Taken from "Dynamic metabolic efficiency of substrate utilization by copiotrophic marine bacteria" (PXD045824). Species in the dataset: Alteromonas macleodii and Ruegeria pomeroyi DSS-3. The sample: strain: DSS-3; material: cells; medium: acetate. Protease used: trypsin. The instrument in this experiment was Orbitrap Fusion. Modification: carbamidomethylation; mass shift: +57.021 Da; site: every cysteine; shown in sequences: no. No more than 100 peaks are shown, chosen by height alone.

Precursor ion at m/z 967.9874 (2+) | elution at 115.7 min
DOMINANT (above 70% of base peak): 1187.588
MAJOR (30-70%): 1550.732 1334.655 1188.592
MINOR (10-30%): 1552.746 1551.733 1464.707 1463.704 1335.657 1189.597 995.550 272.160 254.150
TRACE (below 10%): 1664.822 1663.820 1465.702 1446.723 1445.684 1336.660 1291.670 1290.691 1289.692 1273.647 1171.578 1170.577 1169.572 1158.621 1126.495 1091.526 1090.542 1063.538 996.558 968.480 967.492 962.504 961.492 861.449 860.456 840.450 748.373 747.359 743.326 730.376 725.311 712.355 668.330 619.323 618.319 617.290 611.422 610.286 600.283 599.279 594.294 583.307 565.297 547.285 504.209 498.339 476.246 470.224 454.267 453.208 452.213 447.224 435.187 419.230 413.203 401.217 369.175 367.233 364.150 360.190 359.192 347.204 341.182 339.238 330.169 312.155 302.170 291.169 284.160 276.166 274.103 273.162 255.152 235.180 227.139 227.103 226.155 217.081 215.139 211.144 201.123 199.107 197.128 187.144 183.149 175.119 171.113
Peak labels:
* 175.119 = y1 +R
* 276.166 = y2 +T
* 347.204 = y3 +A
* 476.246 = y4 +E
* 547.285 = y5 +A
* 618.319 = y6 +A
* 747.359 = y7 +E
* 961.492 = y9 +TL
* 1090.542 = y10 +E
* 1187.588 = y11 +P
* 594.294 = y11²⁺
* 1334.655 = y12 +F
* 1463.704 = y13 +E
* 1550.732 = y14 +S
* 1663.820 = y15 +I
* 171.113 = b2 +GL
* 272.160 = b3 +T
* 1169.572 = y11-H2O
* 1445.684 = y13-H2O
* 254.150 = b3-H2O
* 367.233 = b4-H2O
* 454.267 = b5-H2O
* 583.307 = b6-H2O
* 730.376 = b7-H2O
* 187.144 = int LT-CO
* 197.128 = int LT-H2O
* 199.107 = int PE-CO
* 201.123 = int IS
* 215.139 = int LT
* 217.081 = int SE
* 227.103 = int PE
* 284.160 = int TIS-H2O
* 302.170 = int TIS
* 364.150 = int SEF
* 255.152 = b3-H2O 13C
* 273.162 = b3 13C
* 619.323 = y6 13C
* 962.504 = y9 13C
* 1170.577 = y11-H2O 13C
* 1171.578 = y11-H2O 13C2
* 1188.592 = y11 13C
* 1189.597 = y11 13C2
* 1335.657 = y12 13C
* 1336.660 = y12 13C2
* 1464.707 = y13 13C
* 1465.702 = y13 13C2
* 1551.733 = y14 13C
* 1552.746 = y14 13C2
* 1664.822 = y15 13C
Sequence: GLTISEFPETLEAAEATR
How sure: high
Competing matches: none found
Mods: none
Molecular formula: C84H135N21O31
Calculated monoisotopic mass: 1933.9633 Da
Intensity explained: 74%
Protein: Alkylphosphonate utilization protein PhnM, putative (SPO0891, Q5LV11)
Taxon: Ruegeria pomeroyi
Measured neutral mass: 1933.960 Da